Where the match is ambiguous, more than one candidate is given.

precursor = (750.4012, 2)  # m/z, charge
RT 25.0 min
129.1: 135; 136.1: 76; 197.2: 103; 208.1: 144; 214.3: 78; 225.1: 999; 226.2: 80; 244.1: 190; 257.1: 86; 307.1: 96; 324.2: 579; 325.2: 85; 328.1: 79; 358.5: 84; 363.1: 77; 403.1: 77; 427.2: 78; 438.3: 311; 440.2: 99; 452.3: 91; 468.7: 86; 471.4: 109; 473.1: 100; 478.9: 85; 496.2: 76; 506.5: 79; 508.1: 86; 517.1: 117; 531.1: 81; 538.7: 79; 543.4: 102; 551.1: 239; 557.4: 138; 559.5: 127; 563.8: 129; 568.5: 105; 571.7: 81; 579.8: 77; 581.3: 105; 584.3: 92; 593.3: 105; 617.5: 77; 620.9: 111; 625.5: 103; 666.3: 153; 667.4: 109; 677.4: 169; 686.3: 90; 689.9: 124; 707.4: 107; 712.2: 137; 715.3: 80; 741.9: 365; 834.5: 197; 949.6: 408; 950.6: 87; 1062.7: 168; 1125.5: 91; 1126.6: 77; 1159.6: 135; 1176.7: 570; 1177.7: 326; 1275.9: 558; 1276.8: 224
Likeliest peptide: SHVNIDYSRPAIK
Est. probability: 0.99
Other candidates: n/a
Mods: none
Intensity explained: 56%
Measured neutral mass: 1498.788 Da
Residues whose order the peaks leave open: S1-H2, Y7-S8, R9-A11
Ion assignments: 584.3 [y5]; 834.5 [y7 +YS]; 949.6 [y8 +D]; 1062.7 [y9 +I]; 1176.7 [y10 +N]; 1275.9 [y11 +V]; 225.1 [b2 +SH]; 324.2 [b3 +V]; 438.3 [b4 +N]; 666.3 [b6 +ID]; 620.9 [b11++]; 677.4 [b12++ +I]; 129.1 [y1-H2O]; 579.8 [y10-H2O++]; 197.2 [a2]; 741.9 [prec-H2O++]; 136.1 [imm. Y]; 950.6 [y8 isotope]; 1177.7 [y10 isotope]; 1276.8 [y11 isotope]

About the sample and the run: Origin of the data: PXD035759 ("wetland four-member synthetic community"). The sample: organism: Ruminiclostridium cellulolyticum + Desulfovibrio vulgaris + Methanospirillum hungatei + Methanosaeta concilii; strain: H10 + Hildenborough + JF-1 + GP6; material: cells (quad-culture cell pellet); medium: modified VM medium with 10 g/L cellulose. Peptides were produced with trypsin as the protease. The measurements used LTQ Orbitrap Elite as the mass spectrometer and HCD for fragmentation. Low-resolution MS/MS; allow 0.5 m/z on fragment masses.